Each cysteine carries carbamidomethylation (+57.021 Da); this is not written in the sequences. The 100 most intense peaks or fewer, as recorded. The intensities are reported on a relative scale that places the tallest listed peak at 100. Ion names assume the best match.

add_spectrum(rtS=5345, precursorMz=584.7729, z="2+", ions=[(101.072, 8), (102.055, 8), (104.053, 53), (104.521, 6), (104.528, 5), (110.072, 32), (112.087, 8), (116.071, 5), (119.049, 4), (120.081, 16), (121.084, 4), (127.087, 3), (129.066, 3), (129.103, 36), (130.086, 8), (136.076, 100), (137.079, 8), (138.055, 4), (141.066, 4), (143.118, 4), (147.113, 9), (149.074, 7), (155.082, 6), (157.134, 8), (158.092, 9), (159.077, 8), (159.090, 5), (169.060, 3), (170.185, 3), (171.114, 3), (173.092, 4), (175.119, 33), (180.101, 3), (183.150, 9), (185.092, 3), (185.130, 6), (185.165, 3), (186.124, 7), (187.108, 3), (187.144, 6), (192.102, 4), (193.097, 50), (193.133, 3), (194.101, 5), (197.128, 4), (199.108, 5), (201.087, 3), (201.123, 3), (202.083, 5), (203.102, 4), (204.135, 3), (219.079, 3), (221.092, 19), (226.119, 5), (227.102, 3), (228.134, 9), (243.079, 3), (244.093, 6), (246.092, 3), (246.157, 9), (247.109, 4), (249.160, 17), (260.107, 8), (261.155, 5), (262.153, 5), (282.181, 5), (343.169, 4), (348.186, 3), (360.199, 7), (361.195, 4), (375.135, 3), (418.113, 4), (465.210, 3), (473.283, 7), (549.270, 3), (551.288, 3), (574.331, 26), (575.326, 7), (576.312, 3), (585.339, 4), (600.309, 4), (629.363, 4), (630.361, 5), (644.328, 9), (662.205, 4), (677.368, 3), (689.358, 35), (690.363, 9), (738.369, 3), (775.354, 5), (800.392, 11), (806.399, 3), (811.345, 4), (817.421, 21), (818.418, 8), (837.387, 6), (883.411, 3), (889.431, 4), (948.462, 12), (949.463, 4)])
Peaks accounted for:
- 175.12: y1 +R
- 246.16: y2 +A
- 360.20: y3 +N
- 473.28: y4 +L
- 574.33: y5 +T
- 689.36: y6 +D
- 817.42: y7 +Q
- 948.46: y8 +M
- 221.09: b2 +GY
- 158.09: y1-NH3
- 343.17: y3-NH3
- 800.39: y7-NH3
- 193.10: a2
- 228.13: internal-LN
- 244.09: internal-QD
- 260.11: internal-MQ
- 375.14: internal-MQD
- 101.07: immonium Q
- 104.05: immonium M
- 112.09: immonium R-NH3
- 136.08: immonium Y
- 137.08: immonium Y isotope
- 194.10: a2 isotope
- 690.36: y6 isotope
- 818.42: y7 isotope
- 949.46: y8 isotope
Candidate: GYMQDTLNAR, confident
Molecular formula: C48H77N15O17S
Theoretical neutral mass: 1167.5343 Da
Matched intensity: 53%
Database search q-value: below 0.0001
Taxon: Bordetella bronchiseptica
Precursor neutral mass: 1167.531 Da
Order taken from the database: G1-Y2

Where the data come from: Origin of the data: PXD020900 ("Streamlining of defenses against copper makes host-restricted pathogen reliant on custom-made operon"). Species: Bordetella bronchiseptica. Sample details: material: cells; medium: Stainer-Scholte medium. Cleaved with trypsin. Recorded on Q Exactive.